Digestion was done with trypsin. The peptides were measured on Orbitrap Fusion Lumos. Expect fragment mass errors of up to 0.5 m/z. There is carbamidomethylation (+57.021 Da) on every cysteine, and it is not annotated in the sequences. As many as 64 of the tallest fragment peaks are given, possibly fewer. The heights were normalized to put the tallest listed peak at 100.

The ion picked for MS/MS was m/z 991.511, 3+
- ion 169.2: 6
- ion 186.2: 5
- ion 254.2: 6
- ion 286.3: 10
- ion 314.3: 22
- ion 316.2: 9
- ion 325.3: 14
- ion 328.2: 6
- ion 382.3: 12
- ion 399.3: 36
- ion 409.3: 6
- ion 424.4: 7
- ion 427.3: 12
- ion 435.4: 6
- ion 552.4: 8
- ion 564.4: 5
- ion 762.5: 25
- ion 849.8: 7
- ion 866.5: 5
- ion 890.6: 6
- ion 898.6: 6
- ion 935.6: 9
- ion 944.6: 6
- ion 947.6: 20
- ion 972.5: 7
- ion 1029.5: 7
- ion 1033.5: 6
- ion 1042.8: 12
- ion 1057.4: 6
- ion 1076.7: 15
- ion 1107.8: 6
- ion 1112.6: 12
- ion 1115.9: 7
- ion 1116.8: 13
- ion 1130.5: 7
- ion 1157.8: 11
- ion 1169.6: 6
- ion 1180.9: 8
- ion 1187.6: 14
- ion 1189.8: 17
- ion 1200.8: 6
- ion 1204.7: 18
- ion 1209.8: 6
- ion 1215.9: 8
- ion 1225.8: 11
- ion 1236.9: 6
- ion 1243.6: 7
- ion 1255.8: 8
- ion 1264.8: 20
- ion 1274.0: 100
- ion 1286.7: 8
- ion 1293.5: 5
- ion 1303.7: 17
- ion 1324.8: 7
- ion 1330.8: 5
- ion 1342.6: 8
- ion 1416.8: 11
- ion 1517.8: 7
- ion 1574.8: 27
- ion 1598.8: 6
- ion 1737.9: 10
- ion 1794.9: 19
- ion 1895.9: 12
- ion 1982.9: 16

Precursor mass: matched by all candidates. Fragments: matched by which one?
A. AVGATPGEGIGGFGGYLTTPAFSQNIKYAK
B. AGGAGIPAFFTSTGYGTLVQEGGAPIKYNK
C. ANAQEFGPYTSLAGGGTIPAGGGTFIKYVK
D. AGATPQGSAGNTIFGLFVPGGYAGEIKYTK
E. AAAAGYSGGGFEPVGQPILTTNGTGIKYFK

B, namely AGGAGIPAFFTSTGYGTLVQEGGAPIKYNK.

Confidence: confident, 99%
Ion assignments: {"b3": 186.2, "a5": 286.3, "b5": 314.3, "a6": 399.3, "b6-H2O": 409.3, "y3": 424.4, "b6": 427.3, "y4": 552.4, "y6": 762.5, "y24+++": 849.8, "y8": 890.6, "y9": 947.6, "b11-H2O": 972.5, "y20++": 1042.8, "y10": 1076.7, "y21++": 1115.9, "y11-NH3": 1187.6, "y22++": 1189.8, "y11": 1204.7, "y24-H2O++": 1264.8, "y24++": 1274.0, "y12-NH3": 1286.7, "y12": 1303.7, "y13": 1416.8, "y14": 1517.8, "y15": 1574.8, "y16": 1737.9, "y17": 1794.9, "y18": 1895.9, "y19": 1982.9}